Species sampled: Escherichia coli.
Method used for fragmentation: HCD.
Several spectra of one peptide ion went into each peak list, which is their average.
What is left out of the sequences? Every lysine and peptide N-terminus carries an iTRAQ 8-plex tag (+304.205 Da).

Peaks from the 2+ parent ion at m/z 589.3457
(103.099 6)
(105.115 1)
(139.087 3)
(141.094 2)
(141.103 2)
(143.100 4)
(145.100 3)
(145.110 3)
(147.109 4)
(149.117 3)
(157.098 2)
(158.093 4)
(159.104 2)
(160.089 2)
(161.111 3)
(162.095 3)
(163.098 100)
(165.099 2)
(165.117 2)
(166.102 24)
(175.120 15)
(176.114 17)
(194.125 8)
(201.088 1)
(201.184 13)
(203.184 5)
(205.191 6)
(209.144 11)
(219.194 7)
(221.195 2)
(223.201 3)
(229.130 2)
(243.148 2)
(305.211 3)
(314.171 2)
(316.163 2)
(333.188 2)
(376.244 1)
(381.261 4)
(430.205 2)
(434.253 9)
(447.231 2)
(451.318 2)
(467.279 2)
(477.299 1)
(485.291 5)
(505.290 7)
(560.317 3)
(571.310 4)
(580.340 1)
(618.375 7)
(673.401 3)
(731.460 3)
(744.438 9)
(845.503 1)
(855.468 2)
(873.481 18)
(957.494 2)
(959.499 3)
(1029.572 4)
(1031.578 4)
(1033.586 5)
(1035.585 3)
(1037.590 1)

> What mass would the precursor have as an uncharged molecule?
The m/z less the proton mass (1.00728), all multiplied by 2, is 1176.677 Da.

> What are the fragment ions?
y1 = 175.120 | y3 = 333.188 | y4 = 447.231 | y5 = 560.317 | y6 = 673.401 | y7 = 744.438 | b1 = 434.253 | b2 = 505.290 | b3 = 618.375 | b4 = 731.460 | b5 = 845.503 | y1-NH3 = 158.093 | y2-NH3 = 229.130 | y3-NH3 = 316.163 | y4-NH3 = 430.205 | a2 = 477.299 | parent-H2O++ = 580.340 | intact tag = 305.211

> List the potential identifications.
EAIINSAR
Conf.: almost certain, 99%

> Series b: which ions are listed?
b1, b2, b3, b4 and b5.

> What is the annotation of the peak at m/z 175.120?
The peak at m/z 175.120 is assigned to y1, which represents the last residue (R), charge 1+.